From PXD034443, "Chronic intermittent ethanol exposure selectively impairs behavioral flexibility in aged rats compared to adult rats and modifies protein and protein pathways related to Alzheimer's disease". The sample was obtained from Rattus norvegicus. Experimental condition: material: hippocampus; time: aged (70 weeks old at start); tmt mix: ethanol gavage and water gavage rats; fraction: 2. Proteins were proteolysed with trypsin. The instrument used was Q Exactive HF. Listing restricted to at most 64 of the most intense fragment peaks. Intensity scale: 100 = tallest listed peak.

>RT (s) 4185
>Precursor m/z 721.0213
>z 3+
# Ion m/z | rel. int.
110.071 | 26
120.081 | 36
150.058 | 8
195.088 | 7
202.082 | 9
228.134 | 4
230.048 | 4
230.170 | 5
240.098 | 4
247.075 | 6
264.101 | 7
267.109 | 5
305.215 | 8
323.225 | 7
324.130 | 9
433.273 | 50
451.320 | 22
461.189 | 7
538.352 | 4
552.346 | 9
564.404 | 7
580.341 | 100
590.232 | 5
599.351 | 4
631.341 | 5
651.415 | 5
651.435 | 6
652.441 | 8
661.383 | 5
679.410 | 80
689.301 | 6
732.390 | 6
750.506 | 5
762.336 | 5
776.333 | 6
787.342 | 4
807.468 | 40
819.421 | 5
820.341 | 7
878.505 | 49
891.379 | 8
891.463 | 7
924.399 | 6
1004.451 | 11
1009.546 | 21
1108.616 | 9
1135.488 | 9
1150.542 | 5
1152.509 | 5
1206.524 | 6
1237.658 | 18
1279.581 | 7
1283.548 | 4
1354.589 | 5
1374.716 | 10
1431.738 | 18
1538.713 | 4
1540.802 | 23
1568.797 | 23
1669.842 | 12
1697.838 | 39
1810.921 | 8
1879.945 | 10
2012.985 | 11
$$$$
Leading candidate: [TMTpro]-QFVQAMVEHGHELSNM
Estimated probability: 0.99
Mods: a TMTpro tag on the N-terminus; Mass error: +0.2 ppm; Intensity explained: 79%; Protein match: Phospholipase ABHD3 (Abhd3, D4A3D4); Neutral mass: 2160.042 Da; Stretches of unproven order: none
Ion assignments:
- 150.058: y1
- 264.101: y2
- 787.342: y7
- 924.399: y8
- 1152.509: y10
- 1283.548: y11
- 1354.589: y12
- 433.273: b1
- 580.341: b2
- 679.410: b3
- 807.468: b4
- 878.505: b5
- 1009.546: b6
- 1108.616: b7
- 1237.658: b8
- 1374.716: b9
- 1431.738: b10
- 1568.797: b11
- 1697.838: b12
- 1810.921: b13
- 247.075: y2-17
- 1135.488: y10-17
- 1879.945: b14-18
- 552.346: a2
- 651.415: a3
- 1540.802: a11
- 1669.842: a12
- 195.088: internal-HG
- 202.082: internal-SN
- 228.134: internal-VQ
- 267.109: internal-EH
- 324.130: internal-EHG
- 461.189: internal-EHGH
- 110.071: imm(H)
- 120.081: imm(F)
- 305.215: cleaved tag